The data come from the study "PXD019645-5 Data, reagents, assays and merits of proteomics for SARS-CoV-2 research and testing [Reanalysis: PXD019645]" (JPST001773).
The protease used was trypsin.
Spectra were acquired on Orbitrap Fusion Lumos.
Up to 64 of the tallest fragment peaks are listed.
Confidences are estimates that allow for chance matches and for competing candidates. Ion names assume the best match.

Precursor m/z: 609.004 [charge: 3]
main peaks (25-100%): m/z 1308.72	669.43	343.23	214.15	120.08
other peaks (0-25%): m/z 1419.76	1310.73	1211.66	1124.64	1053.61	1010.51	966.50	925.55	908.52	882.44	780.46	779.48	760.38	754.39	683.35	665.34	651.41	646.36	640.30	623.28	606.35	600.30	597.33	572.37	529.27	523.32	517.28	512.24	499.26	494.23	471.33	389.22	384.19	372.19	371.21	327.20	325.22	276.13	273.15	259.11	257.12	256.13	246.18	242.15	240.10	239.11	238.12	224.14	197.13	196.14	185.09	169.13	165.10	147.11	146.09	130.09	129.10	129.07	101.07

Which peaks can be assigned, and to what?
147.11 (y1 +K), 246.18 (y2 +V), 343.23 (y3 +P), 471.33 (y4 +K), 572.37 (y5 +T), 669.43 (y6 +P), 925.55 (y8 +QQ), 1124.64 (y10 +AQ), 1211.66 (y11 +S), 606.35 (y11²⁺), 1308.72 (y12 +P), 242.15 (b2 +QI), 389.22 (b3 +F), 517.28 (b4 +Q), 129.10 (y1-H2O), 130.09 (y1-NH3), 325.22 (y3-H2O), 651.41 (y6-H2O), 779.48 (y7-H2O), 780.46 (y7-NH3), 908.52 (y8-NH3), 597.33 (y11-H2O²⁺), 646.36 (y12-NH3²⁺), 1419.76 (y13-NH3), 224.14 (b2-H2O), 371.21 (b3-H2O), 372.19 (b3-NH3), 499.26 (b4-H2O), 683.35 (b6-H2O), 754.39 (b7-H2O), 882.44 (b8-H2O), 1010.51 (b9-H2O), 101.07 (a1), 214.15 (a2), 169.13 (int. PV-CO), 185.09 (int. PS), 197.13 (int. PV), 238.12 (int. PSA-H2O), 256.13 (int. PSA), 257.12 (int. QQ), 276.13 (int. FQ), 327.20 (int. PTK), 384.19 (int. QPSA), 512.24 (int. PSAQQ), 523.32 (int. PTKPV), 640.30 (int. PSAQQQ), 120.08 (imm. F)

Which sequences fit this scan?
QIFQPSAQQQPTKPVK (secure)

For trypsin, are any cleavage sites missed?
No missed sites.